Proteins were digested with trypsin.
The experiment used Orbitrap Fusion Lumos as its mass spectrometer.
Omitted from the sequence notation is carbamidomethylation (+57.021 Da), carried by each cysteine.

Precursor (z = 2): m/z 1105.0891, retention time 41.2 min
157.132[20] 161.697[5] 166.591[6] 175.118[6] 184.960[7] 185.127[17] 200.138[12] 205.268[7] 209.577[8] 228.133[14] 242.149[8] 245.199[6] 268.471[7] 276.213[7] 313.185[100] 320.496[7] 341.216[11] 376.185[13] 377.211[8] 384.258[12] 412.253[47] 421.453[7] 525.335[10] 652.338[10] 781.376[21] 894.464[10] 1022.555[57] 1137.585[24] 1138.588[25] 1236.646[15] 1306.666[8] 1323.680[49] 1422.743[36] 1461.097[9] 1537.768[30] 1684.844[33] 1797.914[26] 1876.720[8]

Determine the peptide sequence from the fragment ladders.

With m/z 1105.0891 and charge 2+, the precursor has a neutral mass of 2208.164 Da.

Beginning at water plus a proton (19.018), read the y ions from the C-terminus:
y1 175.118: +156.100 = R
y3 377.211: +202.093 = tentatively A + M, or T + T, order unknown
y5 652.338: +275.127 = tentatively F + Q, or K + M(+15.99), order unknown
y6 781.376: +129.038 = E
y7 894.464: +113.088 = L/I
y8 1022.555: +128.091 = K
y9 1137.585: +115.030 = D
y10 1236.646: +99.061 = V
y11 1323.680: +87.034 = S
y12 1422.743: +99.063 = V
y13 1537.768: +115.025 = D
y14 1684.844: +147.076 = F
y15 1797.914: +113.070 = L/I
Beyond the last y ion, up to the whole peptide (MH+): 411.26 = a gap, left open

The b ions, taken from the N-terminus, build up from a proton (1.007):
b2 185.127: +184.120 = tentatively A + L/I, order unknown
b3 313.185: +128.058 = Q
b4 412.253: +99.068 = V
b5 525.335: +113.082 = L/I

Together the steps give [184.120]QVLFDVSVDKLE[275.127][202.093]R, with each open stretch written as its mass. L = Leu or Ile.

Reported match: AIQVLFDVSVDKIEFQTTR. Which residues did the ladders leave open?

AI weighs 184.121, for the gap of 184.120.
FQ weighs 275.127, for the gap of 275.127.
TT weighs 202.095, for the gap of 202.093.
Its calculated mass is 2208.179 Da, and the precursor gives 2208.164.

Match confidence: very strong, 99%
Peak assignments: 313.185 (b3), 1022.555 (y8), 1323.680 (y11), 412.253 (b4), 1422.743 (y12), 1684.844 (y14), 1537.768 (y13), 1797.914 (y15), 1138.588 (y9 isotope), 1137.585 (y9), 781.376 (y6), 157.132 (a2), 185.127 (b2), 1236.646 (y10), 228.133 (int. QV), 376.185 (int. LFD), 200.138 (int. QV-CO), 384.258 (a4), 341.216 (int. IQV), 652.338 (y5), 894.464 (y7), 525.335 (b5), 1306.666 (y11-NH3), 242.149 (int. IQ), 377.211 (y3), 175.118 (y1)